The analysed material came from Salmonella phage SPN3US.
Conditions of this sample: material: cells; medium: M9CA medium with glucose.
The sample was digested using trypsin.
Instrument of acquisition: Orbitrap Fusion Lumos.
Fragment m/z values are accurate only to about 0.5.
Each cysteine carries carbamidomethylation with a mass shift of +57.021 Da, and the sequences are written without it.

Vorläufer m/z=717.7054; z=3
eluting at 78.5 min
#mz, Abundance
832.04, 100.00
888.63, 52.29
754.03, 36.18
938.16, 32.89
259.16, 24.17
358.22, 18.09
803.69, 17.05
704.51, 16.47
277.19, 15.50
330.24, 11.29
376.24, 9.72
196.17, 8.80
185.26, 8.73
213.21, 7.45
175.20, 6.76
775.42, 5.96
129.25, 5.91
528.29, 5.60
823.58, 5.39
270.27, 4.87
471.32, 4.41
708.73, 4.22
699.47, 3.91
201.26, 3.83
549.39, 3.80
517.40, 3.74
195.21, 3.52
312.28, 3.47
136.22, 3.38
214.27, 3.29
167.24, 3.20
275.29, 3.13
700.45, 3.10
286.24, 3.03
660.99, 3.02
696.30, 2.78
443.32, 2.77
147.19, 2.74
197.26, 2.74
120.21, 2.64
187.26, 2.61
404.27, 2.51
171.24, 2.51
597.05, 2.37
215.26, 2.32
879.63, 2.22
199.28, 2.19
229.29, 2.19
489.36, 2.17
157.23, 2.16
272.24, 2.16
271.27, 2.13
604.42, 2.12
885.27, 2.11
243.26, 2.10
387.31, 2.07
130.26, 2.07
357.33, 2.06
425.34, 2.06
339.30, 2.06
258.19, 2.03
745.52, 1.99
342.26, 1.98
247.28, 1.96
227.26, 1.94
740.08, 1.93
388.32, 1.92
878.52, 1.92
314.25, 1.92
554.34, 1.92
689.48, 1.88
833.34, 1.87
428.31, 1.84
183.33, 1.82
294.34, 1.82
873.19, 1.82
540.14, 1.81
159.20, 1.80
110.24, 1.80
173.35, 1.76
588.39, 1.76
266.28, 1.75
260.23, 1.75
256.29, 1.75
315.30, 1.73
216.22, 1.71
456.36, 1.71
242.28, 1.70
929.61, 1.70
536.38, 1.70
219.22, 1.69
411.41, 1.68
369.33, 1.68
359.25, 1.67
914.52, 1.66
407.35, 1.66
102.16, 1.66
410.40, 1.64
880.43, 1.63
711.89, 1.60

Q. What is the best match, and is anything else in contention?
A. EM(ox)VLGVVSQNFRPEFINR - very strong, 99%

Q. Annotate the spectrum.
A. y1 175.20; y4 549.39; y6 775.42; y9++ 597.05; y10++ 660.99; y11++ 704.51; y12++ 754.03; y13++ 803.69; y14++ 832.04; y15++ 888.63; y16++ 938.16; b2 277.19; b3 376.24; b4 489.36; y2-NH3 272.24; b2-H2O 259.16; b3-H2O 358.22; immonium F 120.21; b3-H2O M+1 359.25

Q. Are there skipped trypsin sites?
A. There are none.